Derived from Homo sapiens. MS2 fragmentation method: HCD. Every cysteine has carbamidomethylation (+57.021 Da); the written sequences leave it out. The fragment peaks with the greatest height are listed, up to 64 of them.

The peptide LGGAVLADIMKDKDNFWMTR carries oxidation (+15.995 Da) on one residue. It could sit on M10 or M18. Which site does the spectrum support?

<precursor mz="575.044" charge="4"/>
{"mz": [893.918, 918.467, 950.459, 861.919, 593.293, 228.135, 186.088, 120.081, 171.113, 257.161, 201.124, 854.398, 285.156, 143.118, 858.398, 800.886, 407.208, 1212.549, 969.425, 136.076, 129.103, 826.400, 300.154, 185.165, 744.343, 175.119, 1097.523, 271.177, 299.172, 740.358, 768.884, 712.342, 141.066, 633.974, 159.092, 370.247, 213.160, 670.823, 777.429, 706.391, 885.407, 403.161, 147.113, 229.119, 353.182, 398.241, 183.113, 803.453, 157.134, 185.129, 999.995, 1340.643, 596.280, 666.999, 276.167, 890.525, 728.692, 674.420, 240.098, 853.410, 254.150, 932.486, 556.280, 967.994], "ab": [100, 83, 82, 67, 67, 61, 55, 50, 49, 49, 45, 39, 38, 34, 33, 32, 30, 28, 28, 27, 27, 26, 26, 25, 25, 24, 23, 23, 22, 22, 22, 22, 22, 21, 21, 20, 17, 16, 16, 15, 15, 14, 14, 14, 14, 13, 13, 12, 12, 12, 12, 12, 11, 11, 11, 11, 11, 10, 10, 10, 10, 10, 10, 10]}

The site is M10, that is, LGGAVLADIM(+15.99)KDKDNFWMTR. When tested against y3 at 407.208, y4 at 593.293 and y6 at 854.398, the placement at M10 holds and the placement at M18 does not.

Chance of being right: 99%
Assigned peaks: 120.081 (imm F), 143.118 (a2), 157.134 (LA-CO internal), 159.092 (imm W), 171.113 (b2), 175.119 (y1), 185.129 (LA internal), 185.165 (VL-CO internal), 186.088 (GGA internal), 201.124 (DI-CO internal), 213.160 (VL internal), 228.135 (b3), 229.119 (DI internal), 271.177 (a4), 276.167 (y2), 285.156 (GGAV internal), 299.172 (b4), 300.154 (LAD internal), 370.247 (a5), 398.241 (b5), 407.208 (y3), 593.293 (y4), 596.280 (y14³⁺), 633.974 (y15³⁺), 666.999 (y16³⁺), 670.823 (y10²⁺), 712.342 (y11-CH4SO²⁺), 728.692 (y19³⁺), 740.358 (y5), 744.343 (y11²⁺), 768.884 (y12-CH4SO²⁺), 800.886 (y12²⁺), 826.400 (y13-CH4SO²⁺), 854.398 (y6), 858.398 (y13²⁺), 861.919 (y14-CH4SO²⁺), 885.407 (y14-NH3²⁺), 893.918 (y14²⁺), 918.467 (y15-CH4SO²⁺), 950.459 (y15²⁺), 967.994 (y16-CH4SO²⁺), 969.425 (y7), 999.995 (y16²⁺), 1097.523 (y8), 1212.549 (y9), 1340.643 (y10)